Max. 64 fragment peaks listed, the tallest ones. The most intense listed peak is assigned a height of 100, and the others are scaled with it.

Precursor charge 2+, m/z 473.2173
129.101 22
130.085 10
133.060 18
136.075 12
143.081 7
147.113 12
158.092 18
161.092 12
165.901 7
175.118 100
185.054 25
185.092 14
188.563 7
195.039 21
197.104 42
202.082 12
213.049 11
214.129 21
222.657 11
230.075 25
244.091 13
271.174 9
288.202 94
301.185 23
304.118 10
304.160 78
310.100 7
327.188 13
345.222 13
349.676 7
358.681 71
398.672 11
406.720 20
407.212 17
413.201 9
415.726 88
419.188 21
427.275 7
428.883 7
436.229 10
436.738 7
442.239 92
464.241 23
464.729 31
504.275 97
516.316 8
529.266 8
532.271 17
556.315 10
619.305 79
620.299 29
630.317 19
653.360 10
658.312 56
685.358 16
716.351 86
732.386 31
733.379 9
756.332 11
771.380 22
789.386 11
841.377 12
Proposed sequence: DNPSIDER
Confidence in the match: 0.99
Competing matches: none found
Elemental formula: C37H60N12O17
Calculated mass: 944.4199 Da
Explained intensity: 33%
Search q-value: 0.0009
Protein: Transmembrane protein 256 homolog (CELE_Y106G6H.8, Q9U2Z9)
Residues: 72-79
Neutral mass: 944.420 Da
Order taken from the database: D1-N2
Matched peaks: 175.118 -> y1; 304.160 -> y2; 419.188 -> y3; 532.271 -> y4; 619.305 -> y5; 716.351 -> y6; 358.681 -> y6++; 230.075 -> b2; 158.092 -> y1-NH3; 349.676 -> y6-H2O++; 213.049 -> b2-NH3; 310.100 -> b3-NH3; 202.082 -> a2; 413.201 -> internal-PSID

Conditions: Sample organism: Caenorhabditis elegans. Experimental condition: material: embryos; treatment: heat stress (26 °C); extract: GFP-Trap immunoprecipitation. The proteins underwent trypsin digestion. Spectra were acquired by HCD fragmentation; the instrument was Orbitrap Exploris 480.